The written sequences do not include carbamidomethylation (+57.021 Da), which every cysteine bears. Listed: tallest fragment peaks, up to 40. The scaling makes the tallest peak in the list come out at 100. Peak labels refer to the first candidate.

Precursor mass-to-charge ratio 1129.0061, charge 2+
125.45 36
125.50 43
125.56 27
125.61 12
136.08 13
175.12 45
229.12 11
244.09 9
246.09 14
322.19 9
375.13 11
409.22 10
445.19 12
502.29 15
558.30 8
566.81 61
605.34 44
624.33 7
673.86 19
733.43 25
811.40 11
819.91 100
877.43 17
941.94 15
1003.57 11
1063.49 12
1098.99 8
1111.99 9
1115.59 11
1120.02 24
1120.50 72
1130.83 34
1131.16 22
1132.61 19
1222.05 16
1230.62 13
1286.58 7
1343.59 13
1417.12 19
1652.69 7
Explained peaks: {"y13²⁺": 819.91, "precursor-NH3²⁺": 1120.50, "y9²⁺": 566.81, "y1": 175.12, "y5": 605.34, "y6": 733.43, "y9": 1132.61, "y11²⁺": 673.86, "y14²⁺": 877.43, "y15²⁺": 941.94, "b2": 246.09, "imm Y": 136.08, "y10-NH3": 1230.62, "y17²⁺": 1063.49, "y13-NH3²⁺": 811.40, "b3": 375.13, "y8": 1003.57, "int. EV": 229.12, "y9-NH3": 1115.59, "y3": 409.22, "int. NE": 244.09, "y2": 322.19, "y9-NH3²⁺": 558.30, "b13": 1652.69, "y10²⁺": 624.33}
Candidate: MNEEDYEVDENRKPVSFR [confident, 99%]
Molecular formula: C95H145N27O35S
Precursor mass error: -6.2 ppm
Matched intensity: 66%
Cleavages seen: 14 of 17
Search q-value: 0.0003
Species: Homo sapiens

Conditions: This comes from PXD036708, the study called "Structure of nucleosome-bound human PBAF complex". Material from Homo sapiens was analysed. Structural study of the recombinant 13-subunit human PBAF chromatin remodeling complex bound to an in vitro acetylated nucleosome in the ADP-BeF3 state. Cross-linking mass spectrometry of the PBAF-nucleosome complex supported cryo-EM model building; the three runs are repeat injections of one cross-linked sample. Sample details: strain: Expi293F; material: purified recombinant PBAF complex bound to acetylated nucleosome; treatment: DSS cross-linking with ADP-BeF3. Enzyme used for proteolysis: trypsin. How were the spectra acquired? On Q Exactive, using HCD.